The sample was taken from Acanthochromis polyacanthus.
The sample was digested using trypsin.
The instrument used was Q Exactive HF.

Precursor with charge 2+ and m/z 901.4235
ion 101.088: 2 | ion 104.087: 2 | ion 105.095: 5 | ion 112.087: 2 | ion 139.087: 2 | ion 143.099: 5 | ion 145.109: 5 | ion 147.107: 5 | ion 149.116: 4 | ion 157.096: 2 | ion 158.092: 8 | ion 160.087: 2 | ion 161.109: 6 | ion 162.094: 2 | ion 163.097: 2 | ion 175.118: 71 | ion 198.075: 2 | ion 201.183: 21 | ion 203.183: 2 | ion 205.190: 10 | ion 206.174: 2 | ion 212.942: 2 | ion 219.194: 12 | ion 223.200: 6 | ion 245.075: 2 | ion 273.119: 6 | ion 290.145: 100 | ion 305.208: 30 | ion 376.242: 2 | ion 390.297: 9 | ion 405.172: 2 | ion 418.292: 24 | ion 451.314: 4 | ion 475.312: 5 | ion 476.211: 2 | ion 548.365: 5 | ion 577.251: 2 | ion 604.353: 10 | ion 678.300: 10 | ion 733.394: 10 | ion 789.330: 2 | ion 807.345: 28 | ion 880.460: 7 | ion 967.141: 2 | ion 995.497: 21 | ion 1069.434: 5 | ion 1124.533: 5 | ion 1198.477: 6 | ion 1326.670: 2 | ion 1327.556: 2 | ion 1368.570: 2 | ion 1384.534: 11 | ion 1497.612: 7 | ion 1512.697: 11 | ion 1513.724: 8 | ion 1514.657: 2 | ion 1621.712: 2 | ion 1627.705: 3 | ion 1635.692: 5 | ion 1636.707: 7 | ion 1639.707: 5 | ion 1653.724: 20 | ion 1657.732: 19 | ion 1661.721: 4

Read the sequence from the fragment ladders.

In neutral form, the 2+ precursor at m/z 901.4235 has a mass of 1800.832 Da.

y-ion ladder, read starting at the C-terminus, from H2O plus a proton (19.018):
y1 175.118: +156.100 = R
y2 290.145: +115.027 = D
y3 405.172: +115.027 = D
y4 476.211: +71.039 = A
y5 577.251: +101.040 = T
y6 678.300: +101.049 = T
y7 807.345: +129.045 = E
y9 1069.434: +262.089 = a mass that would fit D + F, or M + M
y10 1198.477: +129.043 = E
y12 1384.534: +186.057 = a mass that would fit A + D, or E + G
Delta mass, final y ion to intact peptide (MH+): 417.31 = L/I with the terminal +304.21

b ladder, read from the N-terminal end, beginning with a proton (1.007):
b1 418.292: +417.285 = L/I with the terminal +304.21
b2 475.312: +57.020 = G
b3 604.353: +129.041 = E
b4 733.394: +129.041 = E
b5 880.460: +147.066 = F
b6 995.497: +115.037 = D
b7 1124.533: +129.036 = E
b ion 1512.697: +388.164 = residues left unassigned
b ion 1627.705: +115.008 = D
Last b ion to MH+ minus water: 156.12 = R

The peptide (itraq8)-LGEEFDETTADDR is the match, with a theoretical mass of 1800.832 Da. The mass differences alone cannot distinguish L from I.

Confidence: near certain
Peak assignments:
y1	175.118
y2	290.145
y3	405.172
y4	476.211
y5	577.251
y6	678.300
y7	807.345
y9	1069.434
y10	1198.477
y12	1384.534
b1	418.292
b2	475.312
b3	604.353
b4	733.394
b5	880.460
b6	995.497
b7	1124.533
b11	1512.697
b12	1627.705
y1-NH3	158.092
y2-NH3	273.119
y7-H2O	789.330
a1	390.297
int DE	245.075
Imm-R-NH3	112.087
tag ion	305.208